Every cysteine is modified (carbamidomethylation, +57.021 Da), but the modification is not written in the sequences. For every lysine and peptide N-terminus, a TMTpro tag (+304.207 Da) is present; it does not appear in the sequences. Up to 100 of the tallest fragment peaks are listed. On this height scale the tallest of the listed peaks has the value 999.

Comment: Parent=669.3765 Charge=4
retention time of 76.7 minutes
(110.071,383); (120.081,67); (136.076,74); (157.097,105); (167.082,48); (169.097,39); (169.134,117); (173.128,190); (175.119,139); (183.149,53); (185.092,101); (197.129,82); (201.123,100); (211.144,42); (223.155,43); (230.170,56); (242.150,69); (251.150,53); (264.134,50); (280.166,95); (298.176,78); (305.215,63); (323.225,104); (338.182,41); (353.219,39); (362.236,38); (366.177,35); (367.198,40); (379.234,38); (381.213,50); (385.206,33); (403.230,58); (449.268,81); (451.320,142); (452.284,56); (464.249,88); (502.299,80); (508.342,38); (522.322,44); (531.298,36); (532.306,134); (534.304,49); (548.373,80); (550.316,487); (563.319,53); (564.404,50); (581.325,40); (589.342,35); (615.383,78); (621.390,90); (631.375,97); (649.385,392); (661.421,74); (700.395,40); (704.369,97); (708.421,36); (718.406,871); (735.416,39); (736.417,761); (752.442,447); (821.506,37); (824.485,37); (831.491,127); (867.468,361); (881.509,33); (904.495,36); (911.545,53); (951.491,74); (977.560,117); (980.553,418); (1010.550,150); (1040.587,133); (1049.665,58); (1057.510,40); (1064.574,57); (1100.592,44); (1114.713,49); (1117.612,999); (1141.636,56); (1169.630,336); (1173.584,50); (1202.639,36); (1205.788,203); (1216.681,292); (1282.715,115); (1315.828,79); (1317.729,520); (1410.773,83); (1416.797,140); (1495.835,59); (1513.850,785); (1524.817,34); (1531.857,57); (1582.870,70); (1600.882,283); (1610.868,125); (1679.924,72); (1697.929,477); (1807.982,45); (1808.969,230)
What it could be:
1) GSTVSLQPSPVTVHIDHLVVER | 0.99
Theoretical neutral mass: 2673.4775 Da
Bonds covered: 19 of 21
Measured neutral mass: 2673.477 Da
Marked peaks:
* 1117.612 = y9
* 718.406 = b5-H2O
* 1513.850 = y13
* 736.417 = b5
* 1317.729 = y11
* 550.316 = b3
* 1697.929 = y15
* 752.442 = y6
* 980.553 = y8
* 649.385 = b4
* 110.071 = imm. H
* 867.468 = y7
* 1216.681 = y10
* 1600.882 = y14
* 1808.969 = y16-NH3
* 173.128 = internal TV-CO
* 1416.797 = y12
* 175.119 = y1
* 532.306 = b3-H2O
* 831.491 = b6-H2O
* 169.134 = internal PV-CO
* 977.560 = b7
* 157.097 = internal PS-CO
* 185.092 = internal PS
* 201.123 = internal TV
* 631.375 = b4-H2O
* 280.166 = internal PVT-H2O
* 621.390 = a4
* 197.129 = internal PV
* 449.268 = b2
* 502.299 = y4
* 298.176 = internal PVT
* 615.383 = y5
* 1679.924 = y15-H2O
* 1582.870 = y14-H2O
* 242.150 = internal LQ
* 305.215 = intact tag
* 1495.835 = y13-H2O
* 403.230 = y3
* 251.150 = internal HI
* 381.213 = internal PSPV
* 534.304 = y14+++
* 167.082 = internal PS-H2O
* 1807.982 = y16-H2O
* 522.322 = a3
* 1100.592 = y9-NH3
* 223.155 = internal HI-CO
* 338.182 = internal TVH
* 700.395 = y12-NH3++
* 735.416 = y6-NH3
* 362.236 = b1
* 904.495 = y16-H2O++
* 708.421 = a5
* 366.177 = internal HID
* 385.206 = internal SPVT

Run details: Sample species: Rattus norvegicus. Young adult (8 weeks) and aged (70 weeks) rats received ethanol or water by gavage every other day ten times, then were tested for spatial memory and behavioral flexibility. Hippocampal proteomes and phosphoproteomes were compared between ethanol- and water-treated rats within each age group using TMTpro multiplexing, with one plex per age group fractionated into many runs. Sample conditions: material: hippocampus; time: young adult (8 weeks old at start); tmt mix: ethanol gavage and water gavage rats; fraction: 2. Proteolytic enzyme: trypsin. Analysis was carried out on Q Exactive HF.